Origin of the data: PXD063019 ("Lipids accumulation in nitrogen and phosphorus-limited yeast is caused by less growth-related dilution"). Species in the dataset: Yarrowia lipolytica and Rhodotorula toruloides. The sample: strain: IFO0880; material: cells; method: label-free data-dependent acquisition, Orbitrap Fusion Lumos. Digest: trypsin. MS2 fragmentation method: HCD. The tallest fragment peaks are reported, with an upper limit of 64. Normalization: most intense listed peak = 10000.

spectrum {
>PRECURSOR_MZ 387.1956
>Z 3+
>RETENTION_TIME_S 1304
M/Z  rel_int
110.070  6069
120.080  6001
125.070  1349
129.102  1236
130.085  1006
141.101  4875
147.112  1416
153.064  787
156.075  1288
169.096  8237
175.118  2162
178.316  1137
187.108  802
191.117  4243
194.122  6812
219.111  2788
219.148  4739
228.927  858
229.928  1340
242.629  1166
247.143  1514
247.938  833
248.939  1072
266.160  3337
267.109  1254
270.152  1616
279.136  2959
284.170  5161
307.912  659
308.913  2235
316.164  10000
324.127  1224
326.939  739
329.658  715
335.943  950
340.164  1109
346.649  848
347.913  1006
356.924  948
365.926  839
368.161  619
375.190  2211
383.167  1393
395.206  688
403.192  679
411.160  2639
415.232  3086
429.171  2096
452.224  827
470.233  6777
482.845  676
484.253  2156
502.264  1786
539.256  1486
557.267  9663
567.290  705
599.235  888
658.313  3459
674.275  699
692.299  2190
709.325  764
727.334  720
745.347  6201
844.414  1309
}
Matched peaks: y1 147.112, y2 284.170, y4 470.233, y5 557.267, y5^2 279.136, y6 658.313, y6^2 329.658, y7 745.347, y8 844.414, b2 169.096, b3 316.164, b4 415.232, b5 502.264, y1-H2O 129.102, y1-NH3 130.085, y2-H2O 266.160, y3-H2O 395.206, y4-H2O 452.224, y5-H2O 539.256, y7-H2O 727.334, b5-H2O 484.253, a2 141.101, internal-VS 187.108, internal-AF-CO 191.117, internal-AF 219.111, internal-FV-CO 219.148, internal-FV 247.143, internal-EH 267.109, internal-GEH 324.127, internal-SGEH 411.160, Imm-H 110.070, Imm-F 120.080
Top hit: PAFVSTSGEHK
Assignment confidence: 99%
Chemical formula: C51H78N14O17; Theoretical neutral mass: 1158.5669 Da; Cleavages seen: 8 of 10; Measured neutral mass: 1158.565 Da; Order taken from the database: P1-A2, G8-E9